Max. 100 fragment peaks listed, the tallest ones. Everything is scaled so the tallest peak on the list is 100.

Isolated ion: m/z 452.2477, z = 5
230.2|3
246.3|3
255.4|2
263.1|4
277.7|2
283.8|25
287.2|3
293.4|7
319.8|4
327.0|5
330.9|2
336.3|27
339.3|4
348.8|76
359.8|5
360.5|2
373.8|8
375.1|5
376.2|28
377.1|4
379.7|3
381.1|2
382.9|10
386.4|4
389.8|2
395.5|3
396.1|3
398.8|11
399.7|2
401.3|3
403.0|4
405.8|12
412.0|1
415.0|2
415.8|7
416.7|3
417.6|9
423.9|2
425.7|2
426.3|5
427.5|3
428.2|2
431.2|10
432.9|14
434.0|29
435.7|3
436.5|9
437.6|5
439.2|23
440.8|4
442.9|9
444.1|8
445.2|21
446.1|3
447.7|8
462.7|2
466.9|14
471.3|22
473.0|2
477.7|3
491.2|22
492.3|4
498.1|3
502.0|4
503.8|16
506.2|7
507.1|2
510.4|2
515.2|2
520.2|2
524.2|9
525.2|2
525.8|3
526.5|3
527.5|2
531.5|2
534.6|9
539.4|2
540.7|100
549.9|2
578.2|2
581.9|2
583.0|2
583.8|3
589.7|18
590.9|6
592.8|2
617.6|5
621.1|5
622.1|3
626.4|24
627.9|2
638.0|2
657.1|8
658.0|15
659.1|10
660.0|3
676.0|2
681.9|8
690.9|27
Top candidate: (+229.16)-RPGHSLEAEREQFDK(+229.16) (prob. 0.99)
Precursor mass error: +0.2 ppm | Backbone bonds with an ion: 6 of 14 | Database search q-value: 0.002 | Source protein: Huntingtin-interacting protein 1-related protein (Hip1r, Q9JKY5) | Organism: Mus musculus | Neutral mass: 2256.202 Da | Order taken from the database: R1-S5, A8-Q12
Ion assignments: 376.2 y1; 491.2 y2; 626.4 y8(2+); 690.9 y9(2+); 382.9 b5(2+); 503.8 b7(2+); 540.7 b12(3+); 377.1 y1 13C; 492.3 y2 13C

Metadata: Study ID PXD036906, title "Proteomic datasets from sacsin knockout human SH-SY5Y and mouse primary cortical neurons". The sample comes from Mus musculus. Protein digestion was performed with trypsin. For these spectra the fragmentation method was CID. Fragments were measured at unit resolution, so match them within 0.5 m/z.